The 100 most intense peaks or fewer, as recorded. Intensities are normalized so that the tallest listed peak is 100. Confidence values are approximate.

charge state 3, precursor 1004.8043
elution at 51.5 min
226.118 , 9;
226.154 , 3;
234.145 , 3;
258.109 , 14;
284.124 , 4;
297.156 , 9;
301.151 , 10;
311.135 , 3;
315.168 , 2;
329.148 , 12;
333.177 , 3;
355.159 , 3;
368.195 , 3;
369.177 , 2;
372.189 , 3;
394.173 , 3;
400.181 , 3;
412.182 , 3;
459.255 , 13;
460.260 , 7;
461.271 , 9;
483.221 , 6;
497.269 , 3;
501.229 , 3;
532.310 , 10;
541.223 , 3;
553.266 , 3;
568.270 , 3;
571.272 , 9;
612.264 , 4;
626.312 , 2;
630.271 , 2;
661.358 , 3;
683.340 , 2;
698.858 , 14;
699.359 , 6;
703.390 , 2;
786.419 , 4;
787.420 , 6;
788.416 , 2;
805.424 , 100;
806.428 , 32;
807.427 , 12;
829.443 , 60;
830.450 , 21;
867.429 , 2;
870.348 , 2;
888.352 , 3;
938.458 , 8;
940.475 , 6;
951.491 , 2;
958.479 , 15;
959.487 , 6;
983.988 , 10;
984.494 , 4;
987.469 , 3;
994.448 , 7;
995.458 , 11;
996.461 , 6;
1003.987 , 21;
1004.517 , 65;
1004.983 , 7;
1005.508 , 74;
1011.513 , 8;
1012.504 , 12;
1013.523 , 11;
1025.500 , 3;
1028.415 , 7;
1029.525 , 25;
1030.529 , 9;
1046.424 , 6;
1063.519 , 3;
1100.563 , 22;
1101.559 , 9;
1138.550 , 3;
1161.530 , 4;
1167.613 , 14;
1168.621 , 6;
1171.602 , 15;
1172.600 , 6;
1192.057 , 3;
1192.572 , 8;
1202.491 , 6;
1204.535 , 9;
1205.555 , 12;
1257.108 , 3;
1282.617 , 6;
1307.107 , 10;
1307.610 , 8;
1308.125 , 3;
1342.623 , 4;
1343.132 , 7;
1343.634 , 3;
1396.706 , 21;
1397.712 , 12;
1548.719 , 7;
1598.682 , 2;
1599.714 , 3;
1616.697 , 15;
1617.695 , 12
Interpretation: AEGAATEEEGTPKESEPQAAAEPAEAKEGK
Posterior probability: 0.99
Next best: none close
Modified residues: none; Formula: C124H198N34O53; Monoisotopic mass: 3011.3843 Da; Matched intensity: 51%; Bond coverage: 17 of 29; Observed mass: 3011.391 Da
Explained peaks:
333.177 y3
461.271 y4
532.310 y5
661.358 y6
829.443 y8
958.479 y9
1029.525 y10
1100.563 y11
1171.602 y12
1396.706 y14
698.858 y14 2+
983.988 y19 2+
1192.057 y23 2+
1307.107 y25 2+
1342.623 y26 2+
258.109 b3
329.148 b4
400.181 b5
501.229 b6
630.271 b7
888.352 b9
1046.424 b11
1616.697 b16
315.168 y3-H2O
940.475 y9-H2O
1011.513 y10-H2O
1012.504 y10-NH3
1282.617 y13-NH3
1025.500 y20-H2O 2+
311.135 b4-H2O
483.221 b6-H2O
612.264 b7-H2O
870.348 b9-H2O
1028.415 b11-H2O
1598.682 b16-H2O
301.151 a4
372.189 a5
226.118 int PQ
226.154 int PK
297.156 int PQA
355.159 int EPQ
368.195 int PQAA
369.177 int AAEP
497.269 int PAEAK
568.270 int PQAAAE
571.272 int PKESE
626.312 int PAEAKE
699.359 y14 2+ isotope
830.450 y8 isotope
959.487 y9 isotope
984.494 y19 2+ isotope
1030.529 y10 isotope
1101.559 y11 isotope
1172.600 y12 isotope
1307.610 y25 2+ isotope
1343.132 y26 2+ isotope
1343.634 y26 2+ 2nd isotope
1397.712 y14 isotope
1617.695 b16 isotope

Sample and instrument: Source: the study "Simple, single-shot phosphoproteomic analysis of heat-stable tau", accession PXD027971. The study's record names Macaca mulatta and Rattus norvegicus. Sample conditions: material: dorsolateral prefrontal cortex; time: 25.3 years of age; age group: aged; extract: heat-stable fraction, total lysate (unenriched). Proteolysis: trypsin. Tandem mass spectra were obtained on Q Exactive.